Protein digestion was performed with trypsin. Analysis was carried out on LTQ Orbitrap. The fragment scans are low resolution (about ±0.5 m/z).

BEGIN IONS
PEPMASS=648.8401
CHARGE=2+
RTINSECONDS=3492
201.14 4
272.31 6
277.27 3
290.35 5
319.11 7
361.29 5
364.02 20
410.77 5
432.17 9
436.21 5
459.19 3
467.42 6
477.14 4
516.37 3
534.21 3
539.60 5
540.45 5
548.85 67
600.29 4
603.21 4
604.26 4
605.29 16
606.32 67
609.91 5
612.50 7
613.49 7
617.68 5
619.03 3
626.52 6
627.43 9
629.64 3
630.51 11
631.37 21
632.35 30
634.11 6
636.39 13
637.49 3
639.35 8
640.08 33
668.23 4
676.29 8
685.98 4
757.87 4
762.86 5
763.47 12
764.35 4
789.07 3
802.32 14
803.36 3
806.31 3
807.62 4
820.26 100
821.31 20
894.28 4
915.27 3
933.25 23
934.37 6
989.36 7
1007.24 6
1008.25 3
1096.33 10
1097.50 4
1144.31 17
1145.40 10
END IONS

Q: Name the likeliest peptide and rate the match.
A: {"AEYLGSC[Carbamidomethyl]LLHK[Label:13C(6)]": 0.99}

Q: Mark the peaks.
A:
b3	364.02
b4-H2O	459.19
b4	477.14
y4	516.37
b5	534.21
y9++	548.85
b6-H2O	603.21
p-H2O++	640.08
y5	676.29
y6	763.47
y6 isotope	764.35
y7-H2O	802.32
y7	820.26
y7 isotope	821.31
b8	894.28
y8-H2O	915.27
y8	933.25
y8 isotope	934.37
b9-H2O	989.36
b9	1007.24
b9 isotope	1008.25
y9	1096.33
y9 isotope	1097.50
b10	1144.31
b10 isotope	1145.40